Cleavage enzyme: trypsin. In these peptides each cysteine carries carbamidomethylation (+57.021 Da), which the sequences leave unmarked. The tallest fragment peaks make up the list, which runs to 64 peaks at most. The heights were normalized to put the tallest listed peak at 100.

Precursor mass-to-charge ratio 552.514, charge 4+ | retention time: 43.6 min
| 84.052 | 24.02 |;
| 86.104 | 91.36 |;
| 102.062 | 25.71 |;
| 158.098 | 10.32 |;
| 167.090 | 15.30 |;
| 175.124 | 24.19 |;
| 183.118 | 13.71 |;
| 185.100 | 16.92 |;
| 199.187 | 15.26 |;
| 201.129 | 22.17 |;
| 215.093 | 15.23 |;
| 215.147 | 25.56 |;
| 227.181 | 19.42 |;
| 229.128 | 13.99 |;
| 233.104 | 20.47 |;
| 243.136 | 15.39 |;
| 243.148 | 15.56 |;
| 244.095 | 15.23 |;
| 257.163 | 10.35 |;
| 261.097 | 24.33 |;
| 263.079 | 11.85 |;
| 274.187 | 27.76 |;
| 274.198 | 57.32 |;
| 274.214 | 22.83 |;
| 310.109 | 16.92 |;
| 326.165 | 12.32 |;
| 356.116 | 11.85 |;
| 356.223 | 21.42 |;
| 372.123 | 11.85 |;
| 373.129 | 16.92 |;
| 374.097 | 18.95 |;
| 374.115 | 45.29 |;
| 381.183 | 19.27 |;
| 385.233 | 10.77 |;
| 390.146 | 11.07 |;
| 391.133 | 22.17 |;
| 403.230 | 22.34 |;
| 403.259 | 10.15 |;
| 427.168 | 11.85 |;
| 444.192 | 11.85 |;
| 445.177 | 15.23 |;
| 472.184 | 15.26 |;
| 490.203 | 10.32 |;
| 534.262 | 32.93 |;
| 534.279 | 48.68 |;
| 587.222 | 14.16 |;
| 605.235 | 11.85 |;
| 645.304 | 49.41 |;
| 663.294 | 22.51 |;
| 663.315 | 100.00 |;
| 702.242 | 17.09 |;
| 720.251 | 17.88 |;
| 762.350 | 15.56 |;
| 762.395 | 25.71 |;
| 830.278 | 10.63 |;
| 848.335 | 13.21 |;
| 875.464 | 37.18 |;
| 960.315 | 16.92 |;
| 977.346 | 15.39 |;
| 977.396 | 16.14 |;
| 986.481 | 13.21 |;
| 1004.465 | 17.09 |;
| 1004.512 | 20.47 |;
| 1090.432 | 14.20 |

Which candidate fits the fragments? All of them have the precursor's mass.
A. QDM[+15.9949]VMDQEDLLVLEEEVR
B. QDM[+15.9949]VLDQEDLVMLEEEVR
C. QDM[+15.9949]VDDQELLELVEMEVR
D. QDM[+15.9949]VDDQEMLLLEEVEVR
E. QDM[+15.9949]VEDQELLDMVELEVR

Option C. Per candidate, the matched b and y ions number 5 for A, 7 for B, 14 for C, 8 for D and 6 for E.

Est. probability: 0.99
Fragment ions: 274.187 -> y2 | 403.230 -> y3 | 534.279 -> y4 | 663.315 -> y5 | 762.395 -> y6 | 875.464 -> y7 | 1004.512 -> y8 | 244.095 -> b2 | 391.133 -> b3 | 490.203 -> b4 | 605.235 -> b5 | 720.251 -> b6 | 977.346 -> b8 | 1090.432 -> b9 | 257.163 -> y2-NH3 | 645.304 -> y5-H2O | 986.481 -> y8-H2O | 374.097 -> b3-NH3 | 472.184 -> b4-H2O | 587.222 -> b5-H2O | 702.242 -> b6-H2O | 960.315 -> b8-NH3